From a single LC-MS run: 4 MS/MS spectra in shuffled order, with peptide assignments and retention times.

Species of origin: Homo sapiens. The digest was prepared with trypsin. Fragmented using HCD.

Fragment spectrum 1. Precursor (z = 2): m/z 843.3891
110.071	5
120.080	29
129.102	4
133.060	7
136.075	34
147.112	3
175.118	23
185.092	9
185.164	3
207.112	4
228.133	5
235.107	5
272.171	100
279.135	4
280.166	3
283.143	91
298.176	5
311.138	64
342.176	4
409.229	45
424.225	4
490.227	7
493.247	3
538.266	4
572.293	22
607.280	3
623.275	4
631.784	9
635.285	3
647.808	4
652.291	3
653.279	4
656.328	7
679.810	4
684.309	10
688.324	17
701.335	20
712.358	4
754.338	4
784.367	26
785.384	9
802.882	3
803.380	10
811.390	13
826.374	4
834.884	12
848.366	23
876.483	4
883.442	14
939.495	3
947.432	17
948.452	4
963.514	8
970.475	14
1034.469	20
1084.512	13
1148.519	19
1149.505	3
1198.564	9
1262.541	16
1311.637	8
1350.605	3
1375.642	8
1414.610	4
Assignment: FYLNNSVM[Oxidation]EYHPR, probability 0.99
Fragment annotation:
110.071	5	Imm-H
120.080	29	Imm-F
129.102	4	unknown
133.060	7	unknown
136.075	34	Imm-Y
147.112	3	unknown
175.118	23	y1
185.092	9	unknown
185.164	3	unknown
207.112	4	unknown
228.133	5	int(LN)
235.107	5	unknown
272.171	100	y2
279.135	4	unknown
280.166	3	unknown
283.143	91	a2
298.176	5	unknown
311.138	64	b2
342.176	4	int(LNN)
409.229	45	y3
424.225	4	b3
490.227	7	unknown
493.247	3	unknown
538.266	4	b4
572.293	22	y4
607.280	3	unknown
623.275	4	y10-NH3(2+)
631.784	9	y10(2+)
635.285	3	b5-NH3
647.808	4	unknown
652.291	3	unknown
653.279	4	unknown
656.328	7	y11-CH4SO(2+)
679.810	4	y11-NH3(2+)
684.309	10	y5-NH3
688.324	17	y11(2+)
701.335	20	y5
712.358	4	unknown
754.338	4	unknown
784.367	26	y6-CH4SO
785.384	9	unknown
802.882	3	unknown
803.380	10	unknown
811.390	13	precursor-CH4SO(2+)
826.374	4	unknown
834.884	12	precursor-NH3(2+)
848.366	23	y6
876.483	4	unknown
883.442	14	y7-CH4SO
939.495	3	unknown
947.432	17	y7
948.452	4	unknown
963.514	8	unknown
970.475	14	y8-CH4SO
1034.469	20	y8
1084.512	13	y9-CH4SO
1148.519	19	y9
1149.505	3	unknown
1198.564	9	y10-CH4SO
1262.541	16	y10
1311.637	8	y11-CH4SO
1350.605	3	b11-CH4SO
1375.642	8	y11
1414.610	4	b11
RT: 205.9 min

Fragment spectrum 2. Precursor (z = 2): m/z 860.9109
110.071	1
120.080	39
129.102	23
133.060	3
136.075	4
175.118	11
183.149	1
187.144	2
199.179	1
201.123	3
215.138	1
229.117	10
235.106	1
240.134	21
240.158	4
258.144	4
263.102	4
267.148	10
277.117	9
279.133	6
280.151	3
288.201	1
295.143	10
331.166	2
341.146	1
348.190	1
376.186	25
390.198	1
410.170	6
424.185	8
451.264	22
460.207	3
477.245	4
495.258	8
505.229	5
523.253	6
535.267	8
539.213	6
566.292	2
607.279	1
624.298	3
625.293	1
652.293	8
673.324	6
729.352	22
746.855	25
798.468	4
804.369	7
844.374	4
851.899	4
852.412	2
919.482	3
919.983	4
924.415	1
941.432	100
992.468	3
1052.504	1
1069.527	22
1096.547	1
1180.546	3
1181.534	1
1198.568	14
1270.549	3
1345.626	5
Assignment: LDFFEKPDYDYLR, probability 0.99
Fragment annotation:
110.071	1	unknown
120.080	39	Imm-F
129.102	23	unknown
133.060	3	unknown
136.075	4	Imm-Y
175.118	11	y1
183.149	1	unknown
187.144	2	unknown
199.179	1	unknown
201.123	3	a2
215.138	1	unknown
229.117	10	b2
235.106	1	int(DF-CO)
240.134	21	int(EK-H2O)
240.158	4	unknown
258.144	4	int(EK)
263.102	4	int(DF)
267.148	10	int(FF-CO)
277.117	9	int(FE)
279.133	6	unknown
280.151	3	unknown
288.201	1	y2
295.143	10	int(FF)
331.166	2	unknown
341.146	1	unknown
348.190	1	a3
376.186	25	b3
390.198	1	unknown
410.170	6	int(DFF)
424.185	8	int(FFE)
451.264	22	y3
460.207	3	unknown
477.245	4	unknown
495.258	8	a4
505.229	5	unknown
523.253	6	b4
535.267	8	y8(2+)
539.213	6	int(DFFE)
566.292	2	y4
607.279	1	unknown
624.298	3	a5
625.293	1	unknown
652.293	8	b5
673.324	6	y10(2+)
729.352	22	y5
746.855	25	y11(2+)
798.468	4	unknown
804.369	7	y12(2+)
844.374	4	y6
851.899	4	precursor-H2O(2+)
852.412	2	unknown
919.482	3	unknown
919.983	4	unknown
924.415	1	unknown
941.432	100	y7
992.468	3	b8
1052.504	1	y8-NH3
1069.527	22	y8
1096.547	1	unknown
1180.546	3	unknown
1181.534	1	y9-NH3
1198.568	14	y9
1270.549	3	b10
1345.626	5	y10
RT: 282.7 min

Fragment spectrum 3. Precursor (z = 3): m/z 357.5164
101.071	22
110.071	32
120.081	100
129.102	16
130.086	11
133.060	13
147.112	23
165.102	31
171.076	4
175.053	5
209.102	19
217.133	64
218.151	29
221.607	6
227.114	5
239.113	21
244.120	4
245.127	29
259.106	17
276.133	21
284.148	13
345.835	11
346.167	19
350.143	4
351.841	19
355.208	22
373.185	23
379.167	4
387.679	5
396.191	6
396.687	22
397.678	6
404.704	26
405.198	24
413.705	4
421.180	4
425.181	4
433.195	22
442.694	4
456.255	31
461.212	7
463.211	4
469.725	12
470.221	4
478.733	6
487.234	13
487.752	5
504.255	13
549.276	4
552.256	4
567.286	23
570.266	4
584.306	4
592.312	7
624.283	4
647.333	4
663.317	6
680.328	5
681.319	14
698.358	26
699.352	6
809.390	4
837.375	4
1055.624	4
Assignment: PFQNQTHAK, probability 0.99
Fragment annotation:
101.071	22	Imm-Q
110.071	32	Imm-H
120.081	100	Imm-F
129.102	16	y1-H2O
130.086	11	y1-NH3
133.060	13	unknown
147.112	23	y1
165.102	31	unknown
171.076	4	unknown
175.053	5	unknown
209.102	19	int(HA)
217.133	64	a2
218.151	29	y2
221.607	6	unknown
227.114	5	b2-H2O
239.113	21	int(TH)
244.120	4	unknown
245.127	29	b2
259.106	17	unknown
276.133	21	int(FQ)
284.148	13	y5-NH3(2+)
345.835	11	unknown
346.167	19	unknown
350.143	4	unknown
351.841	19	precursor-NH3(3+)
355.208	22	y3
373.185	23	b3
379.167	4	unknown
387.679	5	unknown
396.191	6	unknown
396.687	22	unknown
397.678	6	unknown
404.704	26	y7-H2O(2+)
405.198	24	y7-NH3(2+)
413.705	4	y7(2+)
421.180	4	unknown
425.181	4	unknown
433.195	22	unknown
442.694	4	unknown
456.255	31	y4
461.212	7	unknown
463.211	4	unknown
469.725	12	unknown
470.221	4	unknown
478.733	6	y8-NH3(2+)
487.234	13	b4
487.752	5	unknown
504.255	13	unknown
549.276	4	unknown
552.256	4	unknown
567.286	23	y5-NH3
570.266	4	unknown
584.306	4	y5
592.312	7	unknown
624.283	4	unknown
647.333	4	unknown
663.317	6	unknown
680.328	5	unknown
681.319	14	y6-NH3
698.358	26	y6
699.352	6	unknown
809.390	4	y7-NH3
837.375	4	unknown
1055.624	4	unknown
RT: 68.4 min

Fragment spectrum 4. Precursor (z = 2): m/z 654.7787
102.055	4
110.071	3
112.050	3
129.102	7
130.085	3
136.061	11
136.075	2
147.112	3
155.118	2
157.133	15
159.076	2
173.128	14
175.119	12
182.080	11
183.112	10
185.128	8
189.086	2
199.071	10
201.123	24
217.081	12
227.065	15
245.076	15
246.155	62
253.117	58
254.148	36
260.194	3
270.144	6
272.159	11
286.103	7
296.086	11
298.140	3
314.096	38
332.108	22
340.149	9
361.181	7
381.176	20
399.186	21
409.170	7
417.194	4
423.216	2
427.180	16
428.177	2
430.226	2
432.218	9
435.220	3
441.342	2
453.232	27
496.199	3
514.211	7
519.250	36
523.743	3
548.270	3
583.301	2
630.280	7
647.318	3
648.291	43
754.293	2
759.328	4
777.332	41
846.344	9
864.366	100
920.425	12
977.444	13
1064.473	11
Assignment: EDSLSEESADAR, probability 0.99
Fragment annotation:
102.055	4	a1
110.071	3	unknown
112.050	3	unknown
129.102	7	unknown
130.085	3	unknown
136.061	11	unknown
136.075	2	unknown
147.112	3	unknown
155.118	2	unknown
157.133	15	unknown
159.076	2	int(SA)
173.128	14	int(SL-CO)
175.119	12	y1
182.080	11	unknown
183.112	10	int(SL-H2O)
185.128	8	unknown
189.086	2	unknown
199.071	10	unknown
201.123	24	int(SL)
217.081	12	a2
227.065	15	b2-H2O
245.076	15	b2
246.155	62	y2
253.117	58	unknown
254.148	36	unknown
260.194	3	unknown
270.144	6	unknown
272.159	11	unknown
286.103	7	unknown
296.086	11	unknown
298.140	3	unknown
314.096	38	b3-H2O
332.108	22	b3
340.149	9	unknown
361.181	7	y3
381.176	20	unknown
399.186	21	unknown
409.170	7	unknown
417.194	4	int(SLSE)
423.216	2	unknown
427.180	16	b4-H2O
428.177	2	unknown
430.226	2	unknown
432.218	9	y4
435.220	3	unknown
441.342	2	unknown
453.232	27	unknown
496.199	3	unknown
514.211	7	b5-H2O
519.250	36	y5
523.743	3	y10-H2O(2+)
548.270	3	unknown
583.301	2	unknown
630.280	7	y6-H2O
647.318	3	unknown
648.291	43	y6
754.293	2	unknown
759.328	4	y7-H2O
777.332	41	y7
846.344	9	unknown
864.366	100	y8
920.425	12	unknown
977.444	13	y9
1064.473	11	y10
RT: 128.3 min